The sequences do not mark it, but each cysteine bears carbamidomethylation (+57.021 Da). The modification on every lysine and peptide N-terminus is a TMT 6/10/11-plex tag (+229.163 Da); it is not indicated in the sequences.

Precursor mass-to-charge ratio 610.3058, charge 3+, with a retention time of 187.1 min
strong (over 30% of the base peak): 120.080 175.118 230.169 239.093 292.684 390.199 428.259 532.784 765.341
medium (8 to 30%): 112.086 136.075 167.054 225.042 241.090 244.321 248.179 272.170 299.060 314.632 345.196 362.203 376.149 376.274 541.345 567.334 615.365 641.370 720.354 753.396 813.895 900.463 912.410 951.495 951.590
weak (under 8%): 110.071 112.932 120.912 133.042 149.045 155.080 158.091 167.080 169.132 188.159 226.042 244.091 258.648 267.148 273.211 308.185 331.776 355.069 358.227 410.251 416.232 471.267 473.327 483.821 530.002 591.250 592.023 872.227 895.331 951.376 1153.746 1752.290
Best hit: CPYDFFADRPGVR (firm)
Mods: only the fixed ones
Elemental formula: C80[13C]4H122N21[15N]O22S
Error: +1.4 ppm
Cleavages seen: 6 of 12
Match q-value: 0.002
Observed mass: 1827.896 Da
Order taken from the database: P2-D4, F6-D8, P10-V12
Interpreted peaks:
120.080	immonium F
230.169	intact tag
175.118	y1
390.199	b1
765.341	b4
292.684	y5 2+
428.259	y4
532.784	y9 2+
376.149	int. PYD
720.354	y12 2+
753.396	y7-NH3
912.410	b5
112.086	immonium R-NH3
136.075	immonium Y
900.463	y8-NH3
567.334	y5-NH3
362.203	a1
410.251	y4-H2O
133.042	immonium C(cam)
155.080	int. PG
158.091	y1-NH3

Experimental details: Derived from Chlamydomonas reinhardtii. The sample: method: TMT 6-plex, Q Exactive Plus. enzyme=trypsin. The experiment used HCD for fragmentation.